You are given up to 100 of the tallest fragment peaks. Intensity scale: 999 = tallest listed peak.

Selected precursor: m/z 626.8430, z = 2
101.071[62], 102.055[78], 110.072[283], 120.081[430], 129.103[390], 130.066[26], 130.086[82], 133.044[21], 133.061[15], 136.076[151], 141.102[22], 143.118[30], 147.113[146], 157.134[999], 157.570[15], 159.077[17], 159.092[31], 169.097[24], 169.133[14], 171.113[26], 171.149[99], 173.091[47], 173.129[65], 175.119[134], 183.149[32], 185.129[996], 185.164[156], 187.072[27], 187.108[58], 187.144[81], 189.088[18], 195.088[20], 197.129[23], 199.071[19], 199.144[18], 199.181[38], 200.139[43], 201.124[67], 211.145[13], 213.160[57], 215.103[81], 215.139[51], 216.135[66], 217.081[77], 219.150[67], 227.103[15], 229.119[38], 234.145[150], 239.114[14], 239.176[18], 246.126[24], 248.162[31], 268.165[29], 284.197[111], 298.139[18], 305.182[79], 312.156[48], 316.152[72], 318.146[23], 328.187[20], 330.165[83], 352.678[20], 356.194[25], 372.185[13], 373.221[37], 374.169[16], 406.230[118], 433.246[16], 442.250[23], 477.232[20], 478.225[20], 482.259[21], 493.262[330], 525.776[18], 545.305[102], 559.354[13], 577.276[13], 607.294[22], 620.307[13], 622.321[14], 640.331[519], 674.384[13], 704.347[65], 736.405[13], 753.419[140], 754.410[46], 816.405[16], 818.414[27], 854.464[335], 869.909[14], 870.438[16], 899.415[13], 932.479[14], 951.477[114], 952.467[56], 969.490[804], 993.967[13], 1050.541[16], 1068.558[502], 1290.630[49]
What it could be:
#1 ALVDTLFSTASK	very strong, 99%
Theoretical neutral mass: 1251.6711 Da
Bond coverage: 10 of 11
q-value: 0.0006
Taxon: Trypanosoma brucei
Measured neutral mass: 1251.671 Da
Order not shown by the fragments: A1-L2
Assignments: 147.113 = y1 | 234.145 = y2 | 305.182 = y3 | 406.230 = y4 | 493.262 = y5 | 640.331 = y6 | 753.419 = y7 | 854.464 = y8 | 969.490 = y9 | 1068.558 = y10 | 185.129 = b2 | 284.197 = b3 | 129.103 = y1-H2O | 130.086 = y1-NH3 | 216.135 = y2-H2O | 622.321 = y6-H2O | 312.156 = y6-NH3++ | 951.477 = y9-H2O | 952.467 = y9-NH3 | 1050.541 = y10-H2O | 525.776 = y10-H2O++ | 482.259 = b5-H2O | 157.134 = a2 | 159.077 = internal AS | 173.091 = internal TA | 185.164 = internal LV-CO | 187.108 = internal VD-CO | 187.144 = internal TL-CO | 189.088 = internal ST | 197.129 = internal TL-H2O | 199.071 = internal DT-H2O | 213.160 = internal LV | 215.103 = internal VD | 215.139 = internal TL | 217.081 = internal DT | 298.139 = internal VDT-H2O | 316.152 = internal VDT | 328.187 = internal LVD | 330.165 = internal DTL | 477.232 = internal DTLF | 120.081 = Imm-F

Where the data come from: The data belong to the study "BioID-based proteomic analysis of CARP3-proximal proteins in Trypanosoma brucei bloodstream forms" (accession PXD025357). Taxonomy: Trypanosoma brucei. Experimental condition: material: cells; time: bloodstream form. Proteolysis: trypsin. Which instrument? Q Exactive. The peak lists were processed by MaxQuant, which moves fragments of known charge to their 1+ m/z.